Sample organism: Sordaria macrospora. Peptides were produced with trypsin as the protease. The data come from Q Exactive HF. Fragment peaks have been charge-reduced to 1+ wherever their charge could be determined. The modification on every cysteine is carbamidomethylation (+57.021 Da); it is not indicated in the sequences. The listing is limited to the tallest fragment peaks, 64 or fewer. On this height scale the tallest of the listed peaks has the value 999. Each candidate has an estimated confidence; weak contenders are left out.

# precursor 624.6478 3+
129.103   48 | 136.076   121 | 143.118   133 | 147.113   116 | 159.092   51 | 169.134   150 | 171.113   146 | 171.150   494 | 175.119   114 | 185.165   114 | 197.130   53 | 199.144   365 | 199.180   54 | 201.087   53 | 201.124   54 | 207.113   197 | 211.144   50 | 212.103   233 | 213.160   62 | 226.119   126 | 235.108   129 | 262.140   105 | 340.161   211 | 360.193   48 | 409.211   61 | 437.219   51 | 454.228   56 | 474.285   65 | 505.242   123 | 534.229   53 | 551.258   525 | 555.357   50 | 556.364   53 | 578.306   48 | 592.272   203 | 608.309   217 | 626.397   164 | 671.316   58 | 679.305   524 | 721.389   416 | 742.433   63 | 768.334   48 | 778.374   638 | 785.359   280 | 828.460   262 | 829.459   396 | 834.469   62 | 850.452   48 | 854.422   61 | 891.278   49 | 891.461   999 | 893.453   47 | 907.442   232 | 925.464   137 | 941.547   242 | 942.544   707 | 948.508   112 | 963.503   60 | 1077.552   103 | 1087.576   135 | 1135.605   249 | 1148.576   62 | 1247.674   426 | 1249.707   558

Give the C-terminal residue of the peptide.
Lysine, written K.

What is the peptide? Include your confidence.
1. FSPNPQNPVIVSSGWDK (confidence 0.99)

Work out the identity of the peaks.
129.103: y1-H2O
147.113: y1
159.092: imm. W
207.113: a2
235.108: b2
262.140: y2
340.161: internal NPQ
505.242: y4
551.258: internal PNPQN
592.272: y5
671.316: b6
679.305: y6
768.334: b7-NH3
778.374: y7
785.359: b7
854.422: y16-NH3++
891.461: y8
1087.576: y10

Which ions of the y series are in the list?
y1, y2, y4, y5, y6, y7, y8 and y10.

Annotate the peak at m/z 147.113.
mz=147.113; ion=y1; description=the last residue (K), charge 1+